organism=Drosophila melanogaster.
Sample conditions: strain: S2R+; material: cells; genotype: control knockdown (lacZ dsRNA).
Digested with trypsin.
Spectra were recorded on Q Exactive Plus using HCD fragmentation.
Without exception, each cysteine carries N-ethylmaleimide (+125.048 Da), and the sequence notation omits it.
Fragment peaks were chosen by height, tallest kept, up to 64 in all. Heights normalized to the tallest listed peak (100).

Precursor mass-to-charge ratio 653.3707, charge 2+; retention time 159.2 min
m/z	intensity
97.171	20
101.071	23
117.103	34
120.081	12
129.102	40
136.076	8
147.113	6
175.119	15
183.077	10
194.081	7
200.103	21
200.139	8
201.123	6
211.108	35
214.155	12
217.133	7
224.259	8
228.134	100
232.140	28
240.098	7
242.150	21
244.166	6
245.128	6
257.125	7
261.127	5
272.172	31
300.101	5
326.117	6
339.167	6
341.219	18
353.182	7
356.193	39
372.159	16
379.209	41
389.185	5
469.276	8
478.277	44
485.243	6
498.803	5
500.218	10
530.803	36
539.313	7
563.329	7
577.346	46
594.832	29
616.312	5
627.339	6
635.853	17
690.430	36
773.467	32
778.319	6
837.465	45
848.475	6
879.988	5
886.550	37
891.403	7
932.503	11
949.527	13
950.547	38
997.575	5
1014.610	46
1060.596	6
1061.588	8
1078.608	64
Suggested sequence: VQQLM[Oxidation]IVVFGR [0.99]
Modifications: oxidation on M5; Elemental formula: C59H100N16O15S; Monoisotopic mass: 1304.7275 Da; Intensity explained: 63%; Protein: Nuclear pore complex protein Nup205 (Nup205, Q8IQV9); Protein's organism: Drosophila melanogaster; Neutral mass: 1304.727 Da; Order not fixed by the main ion series: V1-Q2
What each peak is:
97.171	20	n/a
101.071	23	imm Q
117.103	34	n/a
120.081	12	imm F
129.102	40	n/a
136.076	8	n/a
147.113	6	n/a
175.119	15	y(1)
183.077	10	n/a
194.081	7	n/a
200.103	21	n/a
200.139	8	a(2)
201.123	6	n/a
211.108	35	b(2)-NH3
214.155	12	int(QL-CO)
217.133	7	n/a
224.259	8	n/a
228.134	100	b(2)
232.140	28	y(2)
240.098	7	n/a
242.150	21	int(QL)
244.166	6	n/a
245.128	6	n/a
257.125	7	int(QQ)
261.127	5	int(LM[Oxidation])
272.172	31	n/a
300.101	5	n/a
326.117	6	n/a
339.167	6	b(3)-NH3
341.219	18	n/a
353.182	7	n/a
356.193	39	b(3)
372.159	16	n/a
379.209	41	y(3)
389.185	5	int(QLM[Oxidation])
469.276	8	b(4)
478.277	44	y(4)
485.243	6	n/a
498.803	5	n/a
500.218	10	n/a
530.803	36	n/a
539.313	7	n/a
563.329	7	n/a
577.346	46	y(5)
594.832	29	n/a
616.312	5	b(5)
627.339	6	n/a
635.853	17	n/a
690.430	36	y(6)
773.467	32	y(7)-CH4SO
778.319	6	n/a
837.465	45	y(7)
848.475	6	n/a
879.988	5	n/a
886.550	37	y(8)-CH4SO
891.403	7	n/a
932.503	11	n/a
949.527	13	n/a
950.547	38	y(8)
997.575	5	n/a
1014.610	46	y(9)-CH4SO
1060.596	6	n/a
1061.588	8	y(9)-NH3
1078.608	64	y(9)